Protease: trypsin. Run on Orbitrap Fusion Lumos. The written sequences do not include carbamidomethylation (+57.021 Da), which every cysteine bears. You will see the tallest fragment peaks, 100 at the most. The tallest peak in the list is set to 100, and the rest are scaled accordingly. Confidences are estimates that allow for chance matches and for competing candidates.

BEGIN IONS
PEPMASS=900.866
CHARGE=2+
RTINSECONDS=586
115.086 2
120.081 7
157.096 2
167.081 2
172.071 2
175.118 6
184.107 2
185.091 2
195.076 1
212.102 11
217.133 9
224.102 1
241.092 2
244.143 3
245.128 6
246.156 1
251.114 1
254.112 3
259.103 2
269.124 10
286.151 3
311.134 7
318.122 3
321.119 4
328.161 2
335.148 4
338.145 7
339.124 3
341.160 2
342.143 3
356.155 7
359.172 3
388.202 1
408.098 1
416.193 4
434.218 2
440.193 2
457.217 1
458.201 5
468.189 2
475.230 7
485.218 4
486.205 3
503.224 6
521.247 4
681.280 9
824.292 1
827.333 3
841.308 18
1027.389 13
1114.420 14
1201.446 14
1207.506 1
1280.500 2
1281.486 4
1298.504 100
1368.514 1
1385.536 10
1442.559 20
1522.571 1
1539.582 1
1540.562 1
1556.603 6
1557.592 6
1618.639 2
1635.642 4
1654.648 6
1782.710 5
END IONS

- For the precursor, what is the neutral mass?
  1799.717 Da. Working: subtract the proton mass 1.00728 from the m/z, then multiply by 2.

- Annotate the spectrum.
  y1 175.118 | y2 335.148 | y3 434.218 | y4 521.247 | y5 681.280 | y6 841.308 | y7 1027.389 | y8 1114.420 | y9 1201.446 | y10 1298.504 | y11 1385.536 | y12 1442.559 | y13 1556.603 | y14++ 827.333 | b2 245.128 | b3 359.172 | b4 416.193 | b5 503.224 | y2-NH3 318.122 | y10-NH3 1281.486 | y11-NH3 1368.514 | y13-NH3 1539.582 | y14-H2O 1635.642 | b3-H2O 341.160 | b3-NH3 342.143 | b5-H2O 485.218 | a2 217.133 | a5 475.230 | internal SP-CO 157.096 | internal SP-H2O 167.081 | internal NG 172.071 | internal PN-CO 184.107 | internal SP 185.091 | internal PN 212.102 | internal NGS-H2O 241.092 | internal NGS 259.103 | internal PNG 269.124 | internal PNGS 356.155 | internal CCS 408.098 | internal PSSW 458.201 | Imm-F 120.081

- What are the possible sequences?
  FPNGSPSSWCCSVCR
Chance of being right: 99%

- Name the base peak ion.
  m/z: 1298.504 | Ion: y10 | Description: the last 10 residues (PSSWCCSVCR), charge 1+

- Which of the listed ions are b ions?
  b2, b3, b4 and b5.

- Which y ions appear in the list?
  y1, y2, y3, y4, y5, y6, y7, y8, y9, y10, y11, y12, y13 and y14.

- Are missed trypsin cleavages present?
  Zero.